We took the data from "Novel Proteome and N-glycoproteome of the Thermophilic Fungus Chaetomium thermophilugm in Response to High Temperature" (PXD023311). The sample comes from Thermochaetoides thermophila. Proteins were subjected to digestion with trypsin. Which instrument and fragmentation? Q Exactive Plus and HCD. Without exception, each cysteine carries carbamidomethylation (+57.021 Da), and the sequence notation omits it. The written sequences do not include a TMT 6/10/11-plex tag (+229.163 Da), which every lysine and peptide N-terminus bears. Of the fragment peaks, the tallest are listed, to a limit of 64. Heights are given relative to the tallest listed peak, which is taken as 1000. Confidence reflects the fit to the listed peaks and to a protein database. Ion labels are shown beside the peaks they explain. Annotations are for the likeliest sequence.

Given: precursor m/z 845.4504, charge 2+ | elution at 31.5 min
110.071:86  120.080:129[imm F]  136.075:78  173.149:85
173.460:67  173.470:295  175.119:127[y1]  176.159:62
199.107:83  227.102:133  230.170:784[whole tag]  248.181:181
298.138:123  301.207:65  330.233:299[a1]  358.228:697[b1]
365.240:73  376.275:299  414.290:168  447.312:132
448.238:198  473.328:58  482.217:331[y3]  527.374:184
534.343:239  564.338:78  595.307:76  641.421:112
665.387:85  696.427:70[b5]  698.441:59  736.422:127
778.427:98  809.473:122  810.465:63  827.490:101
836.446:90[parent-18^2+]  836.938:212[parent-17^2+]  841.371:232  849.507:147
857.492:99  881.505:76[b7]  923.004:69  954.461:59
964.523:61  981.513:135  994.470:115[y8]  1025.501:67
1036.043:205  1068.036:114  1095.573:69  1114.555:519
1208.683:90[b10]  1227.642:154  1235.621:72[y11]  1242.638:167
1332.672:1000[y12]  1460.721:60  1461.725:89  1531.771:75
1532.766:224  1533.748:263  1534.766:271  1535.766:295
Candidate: QPGALANVLDCFR
Posterior probability: 99%
Elemental formula: C71[13C]4H121N20[15N]O21S
Calculated mass: 1688.8871 Da
Cleavages seen: 6 of 12
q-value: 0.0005
Observed mass: 1688.886 Da
Order not shown by the fragments: G3-L5, A6-N7, V8-D10, C11-F12